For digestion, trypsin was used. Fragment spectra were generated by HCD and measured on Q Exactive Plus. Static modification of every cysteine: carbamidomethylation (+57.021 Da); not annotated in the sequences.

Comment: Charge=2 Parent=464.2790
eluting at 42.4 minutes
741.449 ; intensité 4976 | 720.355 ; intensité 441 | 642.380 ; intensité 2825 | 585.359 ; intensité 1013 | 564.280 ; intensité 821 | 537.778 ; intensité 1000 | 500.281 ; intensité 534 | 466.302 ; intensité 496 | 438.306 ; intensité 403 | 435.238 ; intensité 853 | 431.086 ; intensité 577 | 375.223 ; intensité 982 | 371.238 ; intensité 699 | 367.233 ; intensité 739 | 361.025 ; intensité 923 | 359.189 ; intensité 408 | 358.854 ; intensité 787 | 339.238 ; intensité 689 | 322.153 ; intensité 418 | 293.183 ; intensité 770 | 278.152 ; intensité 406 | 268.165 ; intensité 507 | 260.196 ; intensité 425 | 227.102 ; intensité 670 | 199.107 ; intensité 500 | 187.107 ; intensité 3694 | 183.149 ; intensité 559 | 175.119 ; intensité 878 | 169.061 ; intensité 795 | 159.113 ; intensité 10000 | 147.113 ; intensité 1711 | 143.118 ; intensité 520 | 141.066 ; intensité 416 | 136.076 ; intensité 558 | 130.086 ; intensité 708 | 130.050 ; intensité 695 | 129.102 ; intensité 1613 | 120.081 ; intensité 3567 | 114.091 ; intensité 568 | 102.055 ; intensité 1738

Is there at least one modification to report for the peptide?
No.

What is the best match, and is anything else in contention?
1. SVVGPIVEK - confident, 99%

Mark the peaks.
| m/z | ion |
|---|---|
| 102.055 | immonium E |
| 129.102 | y1-H2O |
| 130.086 | y1-NH3 |
| 147.113 | y1 |
| 159.113 | a2 |
| 187.107 | b2 |
| 268.165 | b3-H2O |
| 293.183 | y5²⁺ |
| 367.233 | internal-VGPI |
| 375.223 | y3 |
| 585.359 | y5 |
| 642.380 | y6 |
| 741.449 | y7 |

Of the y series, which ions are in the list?
y1, y3, y5, y6 and y7.

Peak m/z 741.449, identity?
m/z 741.449: y7, the last 7 residues (VGPIVEK), charge 1+.

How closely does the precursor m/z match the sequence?
From the calculated m/z, 464.2791, an error of -0.3 ppm follows.